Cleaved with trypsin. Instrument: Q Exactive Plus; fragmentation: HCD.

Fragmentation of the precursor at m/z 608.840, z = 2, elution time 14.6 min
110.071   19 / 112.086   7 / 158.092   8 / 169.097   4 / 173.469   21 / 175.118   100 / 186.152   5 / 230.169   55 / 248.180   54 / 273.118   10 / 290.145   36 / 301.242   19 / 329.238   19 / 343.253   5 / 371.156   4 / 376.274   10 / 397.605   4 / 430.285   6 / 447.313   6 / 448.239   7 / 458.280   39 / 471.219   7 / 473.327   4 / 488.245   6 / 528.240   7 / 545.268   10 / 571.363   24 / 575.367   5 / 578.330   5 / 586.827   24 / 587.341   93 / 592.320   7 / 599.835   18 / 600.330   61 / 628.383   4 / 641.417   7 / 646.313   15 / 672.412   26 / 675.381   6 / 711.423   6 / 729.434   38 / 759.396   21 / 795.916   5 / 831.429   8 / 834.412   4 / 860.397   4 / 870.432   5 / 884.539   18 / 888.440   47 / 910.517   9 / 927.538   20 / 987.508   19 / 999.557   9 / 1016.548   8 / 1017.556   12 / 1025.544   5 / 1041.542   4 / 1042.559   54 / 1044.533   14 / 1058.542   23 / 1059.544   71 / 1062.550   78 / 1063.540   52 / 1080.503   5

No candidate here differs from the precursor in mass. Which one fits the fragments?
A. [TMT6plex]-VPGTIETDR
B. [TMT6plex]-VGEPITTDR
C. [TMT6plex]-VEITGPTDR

[TMT6plex]-VEITGPTDR, listed as C. How many b and y ions match? 6 for A, 7 for B and 14 for C.

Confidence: very high
Ion assignments: immonium R-NH3 at 112.086, y1-NH3 at 158.092, y1 at 175.118, cleaved tag at 230.169, y2-NH3 at 273.118, y2 at 290.145, a1 at 301.242, b1 at 329.238, internal GPTD at 371.156, a2 at 430.285, b2 at 458.280, y4-NH3 at 471.219, y4 at 488.245, y5-NH3 at 528.240, y5 at 545.268, b3 at 571.363, parent-H2O++ at 599.835, parent-NH3++ at 600.330, y6 at 646.313, b4 at 672.412, b5-H2O at 711.423, b5 at 729.434, y7 at 759.396, y8-H2O at 870.432, y8 at 888.440, b7 at 927.538, b8 at 1042.559